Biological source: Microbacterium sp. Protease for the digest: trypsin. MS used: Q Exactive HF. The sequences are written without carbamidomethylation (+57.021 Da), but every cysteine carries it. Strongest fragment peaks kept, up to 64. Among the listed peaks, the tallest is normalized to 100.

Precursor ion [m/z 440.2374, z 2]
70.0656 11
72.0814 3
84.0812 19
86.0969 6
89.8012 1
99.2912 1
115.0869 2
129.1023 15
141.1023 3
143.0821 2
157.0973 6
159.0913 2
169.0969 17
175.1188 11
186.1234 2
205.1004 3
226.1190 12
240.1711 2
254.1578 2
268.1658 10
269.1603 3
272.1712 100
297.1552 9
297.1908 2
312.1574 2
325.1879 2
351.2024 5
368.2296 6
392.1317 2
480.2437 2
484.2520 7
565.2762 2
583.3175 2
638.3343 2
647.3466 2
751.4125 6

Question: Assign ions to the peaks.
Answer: imm(P) (70.0656), imm(V) (72.0814), int(PA-CO) (141.1023), int(PA) (169.0969), y1 (175.1188), b3 (226.1190), int(PAV) (268.1658), a4 (269.1603), y2 (272.1712), b4 (297.1552), int(VPD) (312.1574), int(GPAV) (325.1879), int(PAVPD) (480.2437), y4 (484.2520), y5 (583.3175), y7 (751.4125)

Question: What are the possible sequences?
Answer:
- AGPAVPDPR: 0.99

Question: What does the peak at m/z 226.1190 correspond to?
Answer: Identity of m/z 226.1190: b3 - the first 3 residues (AGP), charge 1+.

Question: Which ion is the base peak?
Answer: m/z 272.1712 is due to y2, that is, the last 2 residues (PR), charge 1+.

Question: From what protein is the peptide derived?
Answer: Amino acid ABC transporter permease (PWF71_05925, A0AAJ5VDF5, Microbacterium maritypicum), residues 270 to 278 (other genes whose proteins hold it: 1).

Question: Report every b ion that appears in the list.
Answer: b3 and b4.